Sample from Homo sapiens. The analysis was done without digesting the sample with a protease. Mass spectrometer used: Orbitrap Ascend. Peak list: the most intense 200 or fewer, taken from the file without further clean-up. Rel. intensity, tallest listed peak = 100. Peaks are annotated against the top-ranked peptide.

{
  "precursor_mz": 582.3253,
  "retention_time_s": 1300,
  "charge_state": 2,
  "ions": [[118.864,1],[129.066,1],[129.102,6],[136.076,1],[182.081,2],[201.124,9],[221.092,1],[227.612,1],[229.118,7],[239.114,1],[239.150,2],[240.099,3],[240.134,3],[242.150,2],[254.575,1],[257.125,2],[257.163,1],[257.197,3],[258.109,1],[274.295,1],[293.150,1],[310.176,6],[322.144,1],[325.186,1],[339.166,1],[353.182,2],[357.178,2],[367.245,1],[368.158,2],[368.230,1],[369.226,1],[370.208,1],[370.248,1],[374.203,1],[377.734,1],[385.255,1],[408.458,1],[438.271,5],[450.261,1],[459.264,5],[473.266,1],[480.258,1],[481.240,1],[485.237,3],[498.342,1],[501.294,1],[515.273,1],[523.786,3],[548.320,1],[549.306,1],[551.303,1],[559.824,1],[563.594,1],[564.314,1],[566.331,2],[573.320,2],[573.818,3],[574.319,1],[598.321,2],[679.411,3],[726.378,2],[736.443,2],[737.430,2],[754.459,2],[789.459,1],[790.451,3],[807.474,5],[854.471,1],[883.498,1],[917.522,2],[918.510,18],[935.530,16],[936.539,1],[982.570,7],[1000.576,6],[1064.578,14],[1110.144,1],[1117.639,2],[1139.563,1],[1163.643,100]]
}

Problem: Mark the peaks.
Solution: 136.076 = immonium Y; 182.081 = y(1); 201.124 = a(2); 229.118 = b(2); 240.099 = int. EQ-H2O; 242.150 = int. QI; 257.125 = int. QQ; 257.163 = int. QK; 257.197 = int. KK; 258.109 = int. EQ; 293.150 = y(2)-NH3; 310.176 = y(2); 339.166 = b(3)-H2O; 357.178 = b(3); 370.208 = int. QQI; 370.248 = int. IQK; 385.255 = int. QKK; 438.271 = y(3); 485.237 = b(4); 498.342 = int. IQKK; 523.786 = y(8)-H2O^2; 548.320 = y(4)-H2O; 549.306 = y(4)-NH3; 566.331 = y(4); 573.320 = precursor-H2O^2; 573.818 = precursor-NH3^2; 574.319 = precursor-NH3^2 13C; 598.321 = b(5); 679.411 = y(5); 726.378 = b(6); 790.451 = y(6)-NH3; 807.474 = y(6); 854.471 = b(7); 918.510 = y(7)-NH3; 935.530 = y(7); 936.539 = y(7) 13C; 982.570 = b(8); 1064.578 = y(8); 1163.643 = precursor

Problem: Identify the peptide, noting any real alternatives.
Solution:
#1 VEQQIQKKY (99%)